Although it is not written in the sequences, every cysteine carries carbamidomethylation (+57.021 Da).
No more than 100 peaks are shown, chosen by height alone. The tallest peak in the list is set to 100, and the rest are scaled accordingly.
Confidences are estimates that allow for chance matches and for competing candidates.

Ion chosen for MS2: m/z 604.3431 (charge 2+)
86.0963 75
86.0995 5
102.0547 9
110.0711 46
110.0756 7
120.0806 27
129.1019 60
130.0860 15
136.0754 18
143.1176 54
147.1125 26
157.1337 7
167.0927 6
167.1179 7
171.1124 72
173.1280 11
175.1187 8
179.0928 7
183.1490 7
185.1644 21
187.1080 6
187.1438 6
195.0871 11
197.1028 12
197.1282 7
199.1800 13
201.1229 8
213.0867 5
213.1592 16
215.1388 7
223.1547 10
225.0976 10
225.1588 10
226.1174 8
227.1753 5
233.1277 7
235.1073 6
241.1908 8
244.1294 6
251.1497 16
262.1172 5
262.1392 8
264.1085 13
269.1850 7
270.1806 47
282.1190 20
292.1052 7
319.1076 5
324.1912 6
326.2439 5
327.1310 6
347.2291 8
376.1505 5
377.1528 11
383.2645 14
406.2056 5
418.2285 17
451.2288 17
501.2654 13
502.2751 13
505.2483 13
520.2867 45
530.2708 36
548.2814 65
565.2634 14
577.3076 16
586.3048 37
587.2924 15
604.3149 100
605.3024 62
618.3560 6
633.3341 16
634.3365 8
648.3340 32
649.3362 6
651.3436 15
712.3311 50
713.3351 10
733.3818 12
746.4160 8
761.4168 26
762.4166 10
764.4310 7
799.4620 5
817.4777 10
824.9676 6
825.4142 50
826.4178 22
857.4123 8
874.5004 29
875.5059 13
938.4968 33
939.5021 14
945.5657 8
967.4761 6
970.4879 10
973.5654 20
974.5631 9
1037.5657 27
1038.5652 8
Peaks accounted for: 86.10 -> L/I immonium | 120.08 -> F immonium | 129.10 -> y1-H2O | 130.09 -> y1-NH3 | 143.12 -> a2 | 147.11 -> y1 | 171.11 -> b2 | 244.13 -> y2-H2O | 262.14 -> y2 | 270.18 -> b3 | 326.24 -> VLL internal | 383.26 -> b4 | 418.23 -> y4 | 501.27 -> y5-CH4SO | 565.26 -> y5 | 648.33 -> y6-CH4SO | 649.34 -> y6-CH4SO M+1 | 712.33 -> y6 | 713.34 -> y6 M+1 | 761.42 -> y7-CH4SO | 762.42 -> y7-CH4SO M+1 | 825.41 -> y7 | 826.42 -> y7 M+1 | 874.50 -> y8-CH4SO | 875.51 -> y8-CH4SO M+1 | 938.50 -> y8 | 939.50 -> y8 M+1 | 973.57 -> y9-CH4SO | 974.56 -> y9-CH4SO M+1 | 1037.57 -> y9 | 1038.57 -> y9 M+1
Shortlist:
1. AVVLLFM[Oxidation]GVDK (0.99)
Modifications: oxidation on M7; Chemical formula: C56H94N12O15S; Precursor error: +2.8 ppm; Share of listed intensity explained: 46%; Bonds covered: 8 of 10; Neutral mass: 1206.672 Da; Order not shown by the fragments: A1-V2, G8-V9

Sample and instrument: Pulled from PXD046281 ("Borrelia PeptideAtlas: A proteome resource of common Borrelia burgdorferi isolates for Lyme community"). Derived from Borreliella burgdorferi. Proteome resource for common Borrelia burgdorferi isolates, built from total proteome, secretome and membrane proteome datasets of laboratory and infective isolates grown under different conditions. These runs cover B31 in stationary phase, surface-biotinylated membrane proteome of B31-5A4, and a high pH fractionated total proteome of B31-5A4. Experimental condition: run type: fraction series; strain: B31-5A4; extract: total proteome, high pH reversed-phase fractionation; fraction: fraction 13.